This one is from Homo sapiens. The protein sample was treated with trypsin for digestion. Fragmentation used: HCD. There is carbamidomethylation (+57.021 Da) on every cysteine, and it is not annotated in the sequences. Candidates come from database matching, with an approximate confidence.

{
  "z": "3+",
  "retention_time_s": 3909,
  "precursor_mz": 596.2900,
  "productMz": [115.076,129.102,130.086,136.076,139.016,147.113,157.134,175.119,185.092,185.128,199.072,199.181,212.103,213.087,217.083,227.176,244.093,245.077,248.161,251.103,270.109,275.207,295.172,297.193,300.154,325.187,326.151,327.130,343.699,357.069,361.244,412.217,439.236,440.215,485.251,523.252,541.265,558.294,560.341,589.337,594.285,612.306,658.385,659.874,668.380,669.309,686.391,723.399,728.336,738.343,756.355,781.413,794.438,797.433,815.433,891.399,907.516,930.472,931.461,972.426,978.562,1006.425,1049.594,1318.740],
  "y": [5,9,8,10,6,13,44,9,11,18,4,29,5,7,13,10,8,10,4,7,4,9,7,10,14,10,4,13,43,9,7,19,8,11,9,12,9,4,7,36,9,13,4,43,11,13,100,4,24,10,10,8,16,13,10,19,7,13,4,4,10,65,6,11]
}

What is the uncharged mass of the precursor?
Result 1785.848 Da; calc: (m/z − 1.00728) × 3.

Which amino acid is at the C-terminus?
Residue: lysine (K).

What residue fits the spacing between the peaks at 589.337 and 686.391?
The residue matching the gap of 97.054 is proline (P), residue mass 97.053.

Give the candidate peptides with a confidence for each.
DPGGITAGSTDEPPMLTK, probability 99%

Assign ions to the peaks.
y(1)-H2O: 129.102
y(1)-NH3: 130.086
y(1): 147.113
a(2): 185.092
int TD-H2O: 199.072
int PGG: 212.103
b(2): 213.087
int TD: 217.083
int DE: 245.077
y(2): 248.161
b(3): 270.109
y(5)++: 295.172
int PGGI: 325.187
int PPM: 326.151
b(4): 327.130
y(6)++: 343.699
y(3): 361.244
a(5): 412.217
int PPML: 439.236
b(5): 440.215
b(6)-H2O: 523.252
b(6): 541.265
y(5): 589.337
b(7)-H2O: 594.285
b(7): 612.306
y(6)-H2O: 668.380
y(6): 686.391
b(9)-H2O: 738.343
b(9): 756.355
y(7): 815.433
b(11): 972.426